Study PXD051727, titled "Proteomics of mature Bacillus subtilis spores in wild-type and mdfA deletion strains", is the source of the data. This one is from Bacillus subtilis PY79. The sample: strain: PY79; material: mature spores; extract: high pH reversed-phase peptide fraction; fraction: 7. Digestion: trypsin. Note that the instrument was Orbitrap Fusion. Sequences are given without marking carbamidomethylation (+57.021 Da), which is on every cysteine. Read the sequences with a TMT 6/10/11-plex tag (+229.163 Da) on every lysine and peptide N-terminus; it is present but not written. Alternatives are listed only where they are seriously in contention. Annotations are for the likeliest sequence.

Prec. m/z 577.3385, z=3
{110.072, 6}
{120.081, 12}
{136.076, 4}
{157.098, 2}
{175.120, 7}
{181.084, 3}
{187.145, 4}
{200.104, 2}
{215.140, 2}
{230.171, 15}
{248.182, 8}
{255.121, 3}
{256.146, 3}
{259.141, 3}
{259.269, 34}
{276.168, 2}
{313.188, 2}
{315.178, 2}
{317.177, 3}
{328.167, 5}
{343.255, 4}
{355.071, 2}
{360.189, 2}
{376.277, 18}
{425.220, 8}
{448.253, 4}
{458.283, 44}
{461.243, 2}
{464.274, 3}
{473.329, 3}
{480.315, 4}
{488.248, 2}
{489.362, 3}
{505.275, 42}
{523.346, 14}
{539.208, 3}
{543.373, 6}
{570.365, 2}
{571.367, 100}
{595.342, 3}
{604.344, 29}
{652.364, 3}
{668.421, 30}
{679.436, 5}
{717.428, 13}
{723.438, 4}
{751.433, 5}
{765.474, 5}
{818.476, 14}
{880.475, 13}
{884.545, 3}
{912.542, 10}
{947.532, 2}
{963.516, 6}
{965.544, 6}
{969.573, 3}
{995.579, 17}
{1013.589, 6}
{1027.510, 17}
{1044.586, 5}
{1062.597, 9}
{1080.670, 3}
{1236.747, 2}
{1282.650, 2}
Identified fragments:
ion	m/z
y1 +R	175.12
y2 +T	276.17
y4 +AT	448.25
y5 +G	505.28
y6 +V	604.34
y7 +L	717.43
y8 +T	818.48
y9 +F	965.54
y10 +P	1062.60
b1 +L	343.26
b2 +D	458.28
b3 +L	571.37
b4 +P	668.42
b5 +P	765.47
b6 +F	912.54
b7 +T	1013.59
y2-NH3	259.14
y3-NH3	360.19
y5-NH3	488.25
y9-H2O	947.53
y10-H2O	1044.59
b7-H2O	995.58
a3	543.37
a6	884.55
VG internal	157.10
TL-CO internal	187.15
TL internal	215.14
Imm-F	120.08
intact tag	230.17
Proposed sequence: LDLPPFTLVGATTR, confident, 99%
Calculated mass: 1728.9977 Da; Matched intensity: 66%; Organism: Bacillus subtilis; Order not shown by the fragments: A11-T12